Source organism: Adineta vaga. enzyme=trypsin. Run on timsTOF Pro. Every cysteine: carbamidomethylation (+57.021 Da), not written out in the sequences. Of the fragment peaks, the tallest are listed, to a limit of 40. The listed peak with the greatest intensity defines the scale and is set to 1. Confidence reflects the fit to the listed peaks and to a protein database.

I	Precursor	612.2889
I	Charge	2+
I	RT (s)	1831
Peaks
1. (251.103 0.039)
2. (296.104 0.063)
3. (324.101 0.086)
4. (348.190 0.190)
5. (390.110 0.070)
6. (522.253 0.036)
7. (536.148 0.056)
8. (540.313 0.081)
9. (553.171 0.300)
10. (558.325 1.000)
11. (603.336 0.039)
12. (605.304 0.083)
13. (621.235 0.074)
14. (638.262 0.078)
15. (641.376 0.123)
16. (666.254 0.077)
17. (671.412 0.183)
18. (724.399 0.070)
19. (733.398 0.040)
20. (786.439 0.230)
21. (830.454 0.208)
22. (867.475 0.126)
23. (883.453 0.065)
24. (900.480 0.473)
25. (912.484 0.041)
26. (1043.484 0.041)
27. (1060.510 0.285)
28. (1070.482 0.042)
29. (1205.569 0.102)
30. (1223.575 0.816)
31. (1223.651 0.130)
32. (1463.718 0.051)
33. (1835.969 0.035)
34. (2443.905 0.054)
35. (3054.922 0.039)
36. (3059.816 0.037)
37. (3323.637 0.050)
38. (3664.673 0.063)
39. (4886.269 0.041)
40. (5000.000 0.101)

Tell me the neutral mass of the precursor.
A neutral mass of 1222.563 Da follows from (m/z − 1.00728) × 2.

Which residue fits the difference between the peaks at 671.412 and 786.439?
Between the peaks lies a gap of 115.027, matching aspartate (D), for which the residue mass is 115.027.

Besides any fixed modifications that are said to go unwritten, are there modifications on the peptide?
None.

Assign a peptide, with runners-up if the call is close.
1. YCNDIPIGSGK | 99%

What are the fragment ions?
558.325 = y6 | 1223.575 = p | 900.480 = y9 | 553.171 = b4 | 1060.510 = y10 | 786.439 = y8 | 348.190 = y4 | 671.412 = y7 | 324.101 = b2 | 540.313 = y6-H2O | 638.262 = a5 | 666.254 = b5 | 390.110 = int(CND) | 883.453 = y9-NH3 | 296.104 = a2 | 536.148 = b4-NH3 | 1043.484 = y10-NH3